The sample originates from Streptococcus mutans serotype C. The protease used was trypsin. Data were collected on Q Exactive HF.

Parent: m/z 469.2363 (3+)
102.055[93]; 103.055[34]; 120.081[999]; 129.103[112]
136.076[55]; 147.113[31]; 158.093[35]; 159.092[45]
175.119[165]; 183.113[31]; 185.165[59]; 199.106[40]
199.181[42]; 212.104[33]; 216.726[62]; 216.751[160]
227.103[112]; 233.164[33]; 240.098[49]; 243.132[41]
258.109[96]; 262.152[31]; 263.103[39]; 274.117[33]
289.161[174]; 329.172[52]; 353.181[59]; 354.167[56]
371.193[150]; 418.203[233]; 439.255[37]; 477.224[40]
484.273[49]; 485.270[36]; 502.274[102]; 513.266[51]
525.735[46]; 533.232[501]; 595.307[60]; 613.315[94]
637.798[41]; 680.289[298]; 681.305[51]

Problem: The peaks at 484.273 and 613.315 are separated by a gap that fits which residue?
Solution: They sit 129.042 apart, and that matches glutamate (E) (residue mass 129.043).

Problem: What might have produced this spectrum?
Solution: QELIELFDENR - 0.99

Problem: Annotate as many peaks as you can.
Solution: 102.055 [E immonium], 120.081 [F immonium], 158.093 [y1-NH3], 175.119 [y1], 240.098 [b2-H2O], 243.132 [internal-EL], 258.109 [b2], 263.103 [internal-FD], 289.161 [y2], 353.181 [b3-H2O], 354.167 [b3-NH3], 371.193 [b3], 418.203 [y3], 484.273 [b4], 533.232 [y4], 595.307 [b5-H2O], 613.315 [b5], 680.289 [y5]

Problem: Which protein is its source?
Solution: Glutamate--tRNA ligase (gltX, Q8DVX9), residues 301 to 311.

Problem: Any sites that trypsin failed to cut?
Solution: It has none.

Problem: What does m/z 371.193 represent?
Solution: m/z 371.193 = b3; the first 3 residues (QEL), charge 1+.

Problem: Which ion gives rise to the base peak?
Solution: Identity of m/z 120.081: F immonium - the immonium ion of phenylalanine.